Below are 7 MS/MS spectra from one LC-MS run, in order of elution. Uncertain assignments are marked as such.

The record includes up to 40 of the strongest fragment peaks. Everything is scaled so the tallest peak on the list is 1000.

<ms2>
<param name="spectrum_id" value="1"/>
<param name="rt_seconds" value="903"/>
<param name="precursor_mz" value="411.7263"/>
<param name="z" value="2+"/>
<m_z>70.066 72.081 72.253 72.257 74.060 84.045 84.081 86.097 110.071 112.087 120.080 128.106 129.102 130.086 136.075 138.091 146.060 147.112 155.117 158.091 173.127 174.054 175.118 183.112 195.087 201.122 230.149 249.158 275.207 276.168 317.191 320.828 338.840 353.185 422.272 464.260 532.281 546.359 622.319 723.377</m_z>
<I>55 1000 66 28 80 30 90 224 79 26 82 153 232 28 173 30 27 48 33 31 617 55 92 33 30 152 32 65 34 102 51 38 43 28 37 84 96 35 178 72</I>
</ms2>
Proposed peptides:
* VTGTFAAR (99%)
Formula: C36H59N11O11 | Share of listed intensity explained: 58% | Residues whose order the peaks leave open: G3-T4
Peak assignments: {"V immonium": 72.081, "T immonium": 74.060, "R-17 immonium": 112.087, "F immonium": 120.080, "y1-17": 158.091, "a2": 173.127, "y1": 175.118, "b2-18": 183.112, "b2": 201.122, "a3": 230.149, "y3": 317.191, "y7-18^2+": 353.185, "y4": 464.260, "y6": 622.319, "y7": 723.377}

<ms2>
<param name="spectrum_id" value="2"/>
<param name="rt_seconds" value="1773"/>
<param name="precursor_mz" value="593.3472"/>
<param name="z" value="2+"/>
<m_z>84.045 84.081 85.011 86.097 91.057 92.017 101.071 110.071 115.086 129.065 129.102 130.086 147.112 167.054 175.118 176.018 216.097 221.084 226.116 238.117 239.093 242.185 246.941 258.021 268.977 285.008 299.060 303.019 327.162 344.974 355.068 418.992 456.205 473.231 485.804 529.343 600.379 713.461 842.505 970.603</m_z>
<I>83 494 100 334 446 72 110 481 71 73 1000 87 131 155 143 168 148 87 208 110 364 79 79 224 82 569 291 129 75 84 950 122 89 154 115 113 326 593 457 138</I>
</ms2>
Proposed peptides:
* TNKEIALQLR (99%)
Formula: C51H92N16O16 | Share of listed intensity explained: 35% | Residues whose order the peaks leave open: T1-N2, L7-L9
Peak assignments: {"E-18 immonium": 84.045, "K-17 immonium": 84.081, "L/I immonium": 86.097, "Q immonium": 101.071, "y1": 175.118, "b2": 216.097, "b3-17": 327.162, "b4-17": 456.205, "b4": 473.231, "y8^2+": 485.804, "y4": 529.343, "y5": 600.379, "y6": 713.461, "y7": 842.505, "y8": 970.603}

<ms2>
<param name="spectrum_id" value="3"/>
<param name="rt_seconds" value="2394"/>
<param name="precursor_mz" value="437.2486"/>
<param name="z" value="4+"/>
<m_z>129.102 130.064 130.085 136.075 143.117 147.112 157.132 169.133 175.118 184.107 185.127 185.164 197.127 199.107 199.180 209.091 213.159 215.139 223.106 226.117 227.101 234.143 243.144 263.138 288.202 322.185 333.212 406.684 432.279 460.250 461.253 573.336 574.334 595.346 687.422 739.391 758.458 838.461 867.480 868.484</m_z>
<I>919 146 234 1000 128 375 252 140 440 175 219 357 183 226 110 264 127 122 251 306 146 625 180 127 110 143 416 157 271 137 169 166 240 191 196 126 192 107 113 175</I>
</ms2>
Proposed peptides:
* NKPVIGKEDVAYVVSK (90%)
Formula: C79H132N20O24 | Share of listed intensity explained: 47% | Residues whose order the peaks leave open: N1-K2, P3-A11
Peak assignments: {"y1-18": 129.102, "y1-17": 130.085, "Y immonium": 136.075, "y1": 147.112, "b2-17": 226.117, "y2": 234.143, "b2": 243.144, "b3-18": 322.185, "y3": 333.212, "y4": 432.279, "y5": 595.346}

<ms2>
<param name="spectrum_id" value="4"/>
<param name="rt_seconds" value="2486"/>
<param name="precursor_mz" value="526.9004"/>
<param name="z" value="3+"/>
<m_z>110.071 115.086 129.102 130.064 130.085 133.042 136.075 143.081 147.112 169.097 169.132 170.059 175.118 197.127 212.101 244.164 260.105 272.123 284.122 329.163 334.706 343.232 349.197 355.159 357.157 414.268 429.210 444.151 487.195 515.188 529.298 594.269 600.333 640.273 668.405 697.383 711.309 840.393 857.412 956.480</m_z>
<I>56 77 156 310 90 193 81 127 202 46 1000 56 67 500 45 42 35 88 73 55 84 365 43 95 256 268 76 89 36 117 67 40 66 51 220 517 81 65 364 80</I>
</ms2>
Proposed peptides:
* TSPNSWAETNMQGR (60%)
Peak assignments: {"y1": 175.118}

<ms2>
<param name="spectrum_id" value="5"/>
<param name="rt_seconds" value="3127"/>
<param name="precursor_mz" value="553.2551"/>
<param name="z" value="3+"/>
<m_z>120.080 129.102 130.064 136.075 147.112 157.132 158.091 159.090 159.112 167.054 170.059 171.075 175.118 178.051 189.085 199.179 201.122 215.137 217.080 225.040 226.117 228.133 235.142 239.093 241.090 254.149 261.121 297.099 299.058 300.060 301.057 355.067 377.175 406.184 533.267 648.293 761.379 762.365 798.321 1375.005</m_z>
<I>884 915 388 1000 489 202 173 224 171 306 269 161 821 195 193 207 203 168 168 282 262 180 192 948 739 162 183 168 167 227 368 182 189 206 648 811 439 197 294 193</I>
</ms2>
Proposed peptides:
* SESGHWNVLDGVSDR (99%)
Formula: C69H104N22O26 | Share of listed intensity explained: 28% | Residues whose order the peaks leave open: S1-E2, S3-N7, G11-V12, S13-D14
Peak assignments: {"y1-17": 158.091, "W immonium": 159.090, "y1": 175.118, "a2": 189.085, "b2": 217.080, "y3": 377.175, "y5": 533.267, "y6": 648.293, "y7": 761.379, "b7": 798.321}

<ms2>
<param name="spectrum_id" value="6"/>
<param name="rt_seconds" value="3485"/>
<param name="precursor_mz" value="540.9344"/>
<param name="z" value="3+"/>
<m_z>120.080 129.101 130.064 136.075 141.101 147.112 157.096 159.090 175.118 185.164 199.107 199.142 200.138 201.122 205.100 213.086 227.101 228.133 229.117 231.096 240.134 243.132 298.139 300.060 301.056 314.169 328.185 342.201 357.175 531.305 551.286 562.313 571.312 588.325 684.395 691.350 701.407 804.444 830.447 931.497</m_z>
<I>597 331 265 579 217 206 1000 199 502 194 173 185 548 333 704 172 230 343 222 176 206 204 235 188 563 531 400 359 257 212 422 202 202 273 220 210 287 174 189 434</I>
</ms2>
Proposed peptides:
* EGVSFPEALEVC[Carbamidomethyl]RK (90%)
Formula: C70H113N19O23S | Share of listed intensity explained: 17% | Residues whose order the peaks leave open: E1-F5, P6-A8, V11-R13
Peak assignments: {"F immonium": 120.080, "y1-18": 129.101, "y1": 147.112, "y9^2+": 551.286, "y4": 562.313, "y5": 691.350, "y6": 804.444}

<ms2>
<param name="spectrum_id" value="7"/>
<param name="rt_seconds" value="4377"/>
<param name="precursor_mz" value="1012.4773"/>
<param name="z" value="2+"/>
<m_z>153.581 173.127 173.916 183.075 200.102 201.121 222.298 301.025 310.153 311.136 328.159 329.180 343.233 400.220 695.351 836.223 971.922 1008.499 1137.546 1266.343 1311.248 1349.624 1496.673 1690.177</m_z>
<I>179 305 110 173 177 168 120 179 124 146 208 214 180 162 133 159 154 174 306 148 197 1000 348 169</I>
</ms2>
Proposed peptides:
* TVQAQFPDEQSTAGEFLR (90%)
Formula: C88H134N24O31 | Share of listed intensity explained: 59% | Residues whose order the peaks leave open: T1-V2, P7-D8, Q10-R18
Peak assignments: {"a2": 173.127, "internal QA": 200.102, "b2": 201.121, "internal QAQ": 328.159, "b3": 329.180, "b4": 400.220, "y9": 1008.499, "y10": 1137.546, "y12": 1349.624, "y13": 1496.673}

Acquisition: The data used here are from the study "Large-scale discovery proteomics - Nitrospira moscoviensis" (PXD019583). The sample was taken from Nitrospira moscoviensis. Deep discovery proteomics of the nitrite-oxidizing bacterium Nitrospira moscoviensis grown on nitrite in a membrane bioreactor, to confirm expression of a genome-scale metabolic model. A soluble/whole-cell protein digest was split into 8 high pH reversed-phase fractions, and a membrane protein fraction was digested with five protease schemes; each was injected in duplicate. Protease for the digest: trypsin. The peptides were measured on Q Exactive.